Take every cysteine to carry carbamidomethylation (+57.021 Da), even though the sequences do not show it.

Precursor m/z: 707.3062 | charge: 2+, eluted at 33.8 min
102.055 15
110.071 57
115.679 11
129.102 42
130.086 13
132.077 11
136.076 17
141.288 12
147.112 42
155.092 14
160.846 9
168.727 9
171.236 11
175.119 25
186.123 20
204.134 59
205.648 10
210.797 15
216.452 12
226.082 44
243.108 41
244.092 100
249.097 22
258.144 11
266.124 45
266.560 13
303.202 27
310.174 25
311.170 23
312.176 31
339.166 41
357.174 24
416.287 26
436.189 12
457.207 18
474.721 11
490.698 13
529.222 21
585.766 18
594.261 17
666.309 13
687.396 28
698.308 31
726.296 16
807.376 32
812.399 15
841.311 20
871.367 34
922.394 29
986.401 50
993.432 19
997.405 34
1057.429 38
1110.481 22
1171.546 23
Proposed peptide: ENLADGGYHM[Oxidation]YK, high, 99%
Molecular formula: C61H88N16O21S
Calculated mass: 1412.6031 Da
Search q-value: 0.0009
Protein match: Uncharacterized protein (AXG93_1838s1170, A0A176WFB2)
Position in protein: 267-278
Species: Marchantia polymorpha
Measured neutral mass: 1412.598 Da
Explained peaks:
a1	102.055
Imm-H	110.071
y1-H2O	129.102
y1-NH3	130.086
Imm-Y	136.076
y1	147.112
b2-H2O	226.082
b2	244.092
y2	310.174
b3-H2O	339.166
b3	357.174
y7²⁺	436.189
y3	457.207
y9²⁺	529.222
y10²⁺	585.766
y4	594.261
prec-H2O²⁺	698.308
y7-CH4SO	807.376
y7	871.367
y8-CH4SO	922.394
y8	986.401
y9-CH4SO	993.432
y9	1057.429

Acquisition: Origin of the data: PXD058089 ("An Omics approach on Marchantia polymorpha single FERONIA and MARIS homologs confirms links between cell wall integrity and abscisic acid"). Origin (species): Marchantia polymorpha. Sample conditions: run type: fraction series; material: thallus with rhizoids; pooled conditions: Tak-1, Tak-2, Mpfer-1, Mpmri-1; extract: strong cation exchange fractionation; fraction: SCX fraction 7. The peptides result from digestion with trypsin. The spectra come from Q Exactive Plus, and fragmentation was by HCD.